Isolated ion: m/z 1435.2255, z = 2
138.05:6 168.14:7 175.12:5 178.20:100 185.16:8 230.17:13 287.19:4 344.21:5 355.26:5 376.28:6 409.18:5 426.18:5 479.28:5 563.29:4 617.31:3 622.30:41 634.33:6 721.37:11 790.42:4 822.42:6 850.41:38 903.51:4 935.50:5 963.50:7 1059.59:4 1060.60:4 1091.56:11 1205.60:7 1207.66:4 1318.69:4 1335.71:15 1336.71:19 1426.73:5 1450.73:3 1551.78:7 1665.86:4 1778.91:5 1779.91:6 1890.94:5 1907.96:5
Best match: (tmt)-GGYDVEIQNITDEFGVLGVAGPYAR, 99%
Mods: a TMT 6/10/11-plex tag on the N-terminus
Elemental formula: C126[13C]4H198N31[15N]O41
Error: -4.6 ppm
Source protein: Dimethylglycine dehydrogenase, mitochondrial (Dmgdh, Q9DBT9)
Protein's organism: Mus musculus
Observed mass: 2868.436 Da
Residues the ladder does not order: Y3-D4, E13-F14, G15-V16, G18-V19, G21-A24
Identified fragments: 622.30 (b4), 850.41 (b6), 1336.71 (y13 isotope), 1335.71 (y13), 230.17 (cleaved tag), 721.37 (b5), 1091.56 (b8), 963.50 (b7), 1551.78 (y15), 1205.60 (b9), 634.33 (y6), 1779.91 (y17 isotope), 822.42 (a6), 175.12 (y1), 935.50 (a7), 344.21 (b2), 1426.73 (precursor-NH3++), 1778.91 (y17), 479.28 (a3), 1318.69 (b10), 790.42 (y8), 1060.60 (y11 isotope), 563.29 (y5), 903.51 (y9), 1059.59 (y11), 287.19 (b1), 1450.73 (y14), 617.31 (y6-NH3)

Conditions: Species sampled: Mus musculus. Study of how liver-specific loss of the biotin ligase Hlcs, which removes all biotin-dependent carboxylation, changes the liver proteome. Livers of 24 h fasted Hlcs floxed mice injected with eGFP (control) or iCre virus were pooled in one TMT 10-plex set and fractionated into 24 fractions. Sample conditions: run type: fraction series; material: liver; genotype: Hlcs floxed; time: 24 h fasted; tmt mix: eGFP-injected control and iCre-injected Hlcs liver knockout; fraction: 1. Enzymatic digestion was performed using trypsin. Instrument: Orbitrap Fusion Lumos, HCD.